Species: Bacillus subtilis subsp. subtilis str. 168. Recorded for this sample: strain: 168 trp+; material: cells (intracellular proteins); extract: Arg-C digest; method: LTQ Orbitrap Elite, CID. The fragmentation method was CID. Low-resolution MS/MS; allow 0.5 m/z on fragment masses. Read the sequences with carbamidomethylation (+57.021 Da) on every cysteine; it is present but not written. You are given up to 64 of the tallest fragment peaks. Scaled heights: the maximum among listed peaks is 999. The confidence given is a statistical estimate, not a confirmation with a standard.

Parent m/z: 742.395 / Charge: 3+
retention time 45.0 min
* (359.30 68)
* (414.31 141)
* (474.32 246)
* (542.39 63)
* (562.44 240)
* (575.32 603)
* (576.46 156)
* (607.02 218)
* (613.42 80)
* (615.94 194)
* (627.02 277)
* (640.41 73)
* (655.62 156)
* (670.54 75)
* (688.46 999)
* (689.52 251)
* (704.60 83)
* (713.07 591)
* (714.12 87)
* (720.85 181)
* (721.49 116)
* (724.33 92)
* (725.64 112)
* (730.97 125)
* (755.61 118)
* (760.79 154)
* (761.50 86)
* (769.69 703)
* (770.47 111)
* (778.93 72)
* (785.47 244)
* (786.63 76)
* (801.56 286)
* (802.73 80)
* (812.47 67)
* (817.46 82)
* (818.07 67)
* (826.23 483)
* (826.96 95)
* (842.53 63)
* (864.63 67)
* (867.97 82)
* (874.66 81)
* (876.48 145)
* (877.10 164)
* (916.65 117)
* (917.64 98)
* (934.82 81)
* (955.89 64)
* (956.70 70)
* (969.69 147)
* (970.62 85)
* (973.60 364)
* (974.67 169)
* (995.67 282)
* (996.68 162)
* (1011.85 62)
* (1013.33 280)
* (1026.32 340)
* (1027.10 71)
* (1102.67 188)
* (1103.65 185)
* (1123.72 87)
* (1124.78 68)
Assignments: y3 (359.30); y4 (474.32); y5 (575.32); y6 (688.46); y7 (801.56); y8 (916.65); y9 (973.60); y10 (1102.67); y11++ (615.94); y13++ (720.85); y16++ (842.53); y19++ (1013.33); b4 (414.31); b5 (542.39); b6 (613.42); b8 (785.47); b10 (995.67); b11 (1123.72); b11++ (562.44); b12++ (627.02); b13++ (655.62); b14++ (713.07); b15++ (769.69); b16++ (826.23); b17++ (876.48); b19++ (969.69); b20++ (1026.32); b9-H2O (864.63); y5 isotope (576.46); y6 isotope (689.52); b8 isotope (786.63); y7 isotope (802.73); y9 isotope (974.67); b10 isotope (996.68); b11 isotope (1124.78)
Peptide: SLNVKAGDPLQEGDIITDAIR
Match confidence: 99%
Lower-ranked matches: -
Modified residues: none | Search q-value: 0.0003 | Protein match: Putative sensory transducer protein YfmS (yfmS, O06477) | Protein positions: 53-73 | Taxon: Bacillus subtilis | Precursor neutral mass: 2224.163 Da | Peptide ends: one end was not made by the enzyme | Order not shown by the fragments: S1-L2, N3-V4, G7-D8, P9-L10